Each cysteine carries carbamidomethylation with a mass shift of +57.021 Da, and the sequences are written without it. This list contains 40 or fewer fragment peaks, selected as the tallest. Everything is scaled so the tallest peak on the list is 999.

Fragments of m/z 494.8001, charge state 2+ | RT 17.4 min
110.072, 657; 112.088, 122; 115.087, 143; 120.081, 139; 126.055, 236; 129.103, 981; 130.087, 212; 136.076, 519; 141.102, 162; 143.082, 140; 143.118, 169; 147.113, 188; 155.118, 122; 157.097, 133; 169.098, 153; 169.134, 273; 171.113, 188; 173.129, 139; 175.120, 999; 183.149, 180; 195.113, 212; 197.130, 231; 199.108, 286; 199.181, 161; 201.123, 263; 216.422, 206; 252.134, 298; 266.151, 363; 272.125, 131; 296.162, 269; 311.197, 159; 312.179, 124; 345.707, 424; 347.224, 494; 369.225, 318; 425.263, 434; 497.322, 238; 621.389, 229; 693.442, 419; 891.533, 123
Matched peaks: y1 (175.120) | y6^2 (347.224) | y6 (693.442) | y3 (369.225) | b3 (296.162) | y4 (497.322) | b2 (195.113) | imm. R-17 (112.088)
Likeliest peptide: PPTPVKPPR
Reliability: firm, 99%
Elemental formula: C46H77N13O11
Monoisotopic mass: 987.5866 Da
Precursor error: -0.9 ppm
Explained intensity: 27%
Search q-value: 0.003
Protein match: Caveolae-associated protein 3 (CAVIN3, Q969G5)
Measured neutral mass: 987.586 Da
Residues the ladder does not order: P4-V5

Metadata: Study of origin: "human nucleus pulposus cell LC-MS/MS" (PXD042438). Taxonomy: Homo sapiens. The sample: material: nucleus pulposus cells; extract: co-immunoprecipitate, SDS-PAGE in-gel digest. The digest was prepared with trypsin. Acquisition: HCD on Q Exactive.